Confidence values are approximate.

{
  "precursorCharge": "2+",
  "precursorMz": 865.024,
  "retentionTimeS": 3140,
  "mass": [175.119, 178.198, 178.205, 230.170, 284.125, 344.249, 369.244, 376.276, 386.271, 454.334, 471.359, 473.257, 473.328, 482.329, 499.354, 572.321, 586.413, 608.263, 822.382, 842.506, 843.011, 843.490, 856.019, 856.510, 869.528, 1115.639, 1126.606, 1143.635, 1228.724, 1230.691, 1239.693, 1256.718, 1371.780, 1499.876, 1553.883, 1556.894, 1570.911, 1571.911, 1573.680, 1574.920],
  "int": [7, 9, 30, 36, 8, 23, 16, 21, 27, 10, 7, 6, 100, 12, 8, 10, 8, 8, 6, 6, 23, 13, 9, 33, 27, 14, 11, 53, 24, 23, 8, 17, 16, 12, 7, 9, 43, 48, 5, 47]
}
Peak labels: y_1 376.276 | y_2 473.328 | y_3 586.413 | y_6 869.528 | y_9 1230.691 | b_1 386.271 | b_2 499.354 | b_8 1143.635 | b_8²⁺ 572.321 | b_9 1256.718 | y_8-H2O 1115.639 | b_2-NH3 482.329 | b_5-H2O 842.506 | b_5-NH3 843.490 | b_8-NH3 1126.606 | b_9-NH3 1239.693 | a_2 471.359 | a_9 1228.724 | prec-H2O²⁺ 856.019 | prec-NH3²⁺ 856.510 | internal PGE 284.125 | cleaved tag 230.170
Possible sequences:
#1 (+229.16)-RIPYTPGEIPK(+229.16), almost certain, 99%
Calculated mass: 1728.0340 Da
Explained intensity: 59%
Observed mass: 1728.033 Da

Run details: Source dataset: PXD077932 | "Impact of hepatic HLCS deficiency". The sample was obtained from Mus musculus. Recorded for this sample: run type: fraction series; material: liver; genotype: Hlcs floxed; time: 24 h fasted; tmt mix: eGFP-injected control and iCre-injected Hlcs liver knockout; fraction: 9. Digestion was done with trypsin. Acquired on Orbitrap Fusion Lumos with HCD.